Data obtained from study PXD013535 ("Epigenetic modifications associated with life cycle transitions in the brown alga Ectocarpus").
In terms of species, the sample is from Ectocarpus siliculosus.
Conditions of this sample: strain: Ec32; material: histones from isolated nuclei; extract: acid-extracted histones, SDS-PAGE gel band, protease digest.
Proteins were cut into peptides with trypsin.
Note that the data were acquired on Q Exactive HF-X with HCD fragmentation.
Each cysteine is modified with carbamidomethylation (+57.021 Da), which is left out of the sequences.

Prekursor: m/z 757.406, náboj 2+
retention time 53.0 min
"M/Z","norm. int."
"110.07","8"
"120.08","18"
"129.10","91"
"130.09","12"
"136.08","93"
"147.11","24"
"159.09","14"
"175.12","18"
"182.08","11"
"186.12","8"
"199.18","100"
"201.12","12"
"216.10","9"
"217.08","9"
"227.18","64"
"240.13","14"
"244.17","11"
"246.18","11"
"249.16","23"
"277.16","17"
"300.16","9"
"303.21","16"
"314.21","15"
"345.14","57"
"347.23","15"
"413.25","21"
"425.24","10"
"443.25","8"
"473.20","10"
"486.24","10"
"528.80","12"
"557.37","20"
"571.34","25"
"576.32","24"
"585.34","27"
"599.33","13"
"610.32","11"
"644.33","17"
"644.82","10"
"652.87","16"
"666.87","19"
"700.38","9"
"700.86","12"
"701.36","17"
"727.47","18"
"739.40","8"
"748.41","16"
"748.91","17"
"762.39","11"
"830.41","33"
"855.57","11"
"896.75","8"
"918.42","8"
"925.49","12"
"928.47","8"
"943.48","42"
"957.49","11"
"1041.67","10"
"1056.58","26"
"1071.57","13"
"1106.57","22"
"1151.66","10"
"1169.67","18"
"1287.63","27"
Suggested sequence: ILSEKWGGGKIYY
Probability: 99%
PTMs: none
Elemental formula: C73H108N16O19
Monoisotopic mass: 1512.7977 Da
Bond coverage: 8 of 12
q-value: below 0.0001
Source protein: Photosystem II extrinsic protein V (psbV, D1J771)
Location: 149-161
Neutral mass: 1512.797 Da
Residues whose order the peaks leave open: W6-K10
Ion assignments: 136.08 Y immonium, 159.09 W immonium, 182.08 y1, 186.12 internal GK, 199.18 a2, 201.12 internal LS, 217.08 internal SE, 227.18 b2, 249.16 internal IY-CO, 277.16 internal IY, 300.16 internal GGGK, 314.21 b3, 345.14 y2, 425.24 b4-H2O, 443.25 b4, 528.80 b10++, 571.34 b5, 576.32 b11-H2O++, 585.34 b11++, 644.33 y11++, 666.87 b12++, 700.86 y12++, 701.36 y12++ isotope, 739.40 b6-H2O, 748.41 precursor-H2O++, 748.91 precursor-H2O++ isotope, 943.48 y8, 1056.58 b10, 1071.57 y9, 1151.66 b11-H2O, 1169.67 b11, 1287.63 y11
Further peaks fit a co-eluting peptide: NTQEWKGLPITVK, 2+, precursor 757.42. Ions: 147.11 y1, 216.10 b2, 246.18 y2, 347.23 y3, 473.20 b4, 557.37 y5, 727.47 y7, 855.57 y8, 957.49 b8